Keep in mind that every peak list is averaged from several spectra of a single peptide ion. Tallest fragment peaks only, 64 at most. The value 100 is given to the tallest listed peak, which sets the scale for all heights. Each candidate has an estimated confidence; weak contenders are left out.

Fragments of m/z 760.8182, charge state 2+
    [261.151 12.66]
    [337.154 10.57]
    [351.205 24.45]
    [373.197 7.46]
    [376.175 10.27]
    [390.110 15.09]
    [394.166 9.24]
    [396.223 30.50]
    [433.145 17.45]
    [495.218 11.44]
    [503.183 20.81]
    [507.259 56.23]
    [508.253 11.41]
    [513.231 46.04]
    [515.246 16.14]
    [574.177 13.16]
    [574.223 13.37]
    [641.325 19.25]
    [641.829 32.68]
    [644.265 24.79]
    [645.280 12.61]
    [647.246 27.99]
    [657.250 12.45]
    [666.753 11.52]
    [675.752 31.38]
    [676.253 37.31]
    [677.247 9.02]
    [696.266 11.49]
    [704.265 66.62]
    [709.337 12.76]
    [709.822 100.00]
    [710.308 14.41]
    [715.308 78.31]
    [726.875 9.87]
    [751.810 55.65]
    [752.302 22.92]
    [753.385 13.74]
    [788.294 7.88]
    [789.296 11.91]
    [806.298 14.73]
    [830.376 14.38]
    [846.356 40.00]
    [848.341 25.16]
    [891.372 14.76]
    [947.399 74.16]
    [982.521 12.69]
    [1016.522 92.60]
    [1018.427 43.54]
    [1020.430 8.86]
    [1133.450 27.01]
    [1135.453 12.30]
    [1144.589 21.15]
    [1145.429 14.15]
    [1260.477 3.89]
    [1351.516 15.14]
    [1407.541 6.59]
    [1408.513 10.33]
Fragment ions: 261.151 y3, 376.175 y4, 513.231 y5, 644.265 y6, 715.308 y7, 846.356 y8, 947.399 y9, 1018.427 y10, 1133.450 y11, 647.246 y12^2, 675.752 y13^2, 1407.541 y14, 704.265 y14^2, 503.183 b5, 574.223 b6, 806.298 b8, 1145.429 b11, 1260.477 b12, 495.218 y5-H2O, 666.753 y13-H2O^2, 657.250 b7-H2O, 788.294 b8-H2O, 751.810 parent-H2O^2, 752.302 parent-NH3^2, 676.253 y13^2 iso1
Rank 1: IGGC(cam)DATMAMHDGGK
Conf.: very strong
Modifications: carbamidomethylation on C4; Elemental formula: C59H97N19O22S3; Calculated monoisotopic mass: 1519.6218 Da; Intensity explained: 51%; Order not fixed by the main ion series: G13-K15

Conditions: Species: Zea mays. The fragmentation method was CID.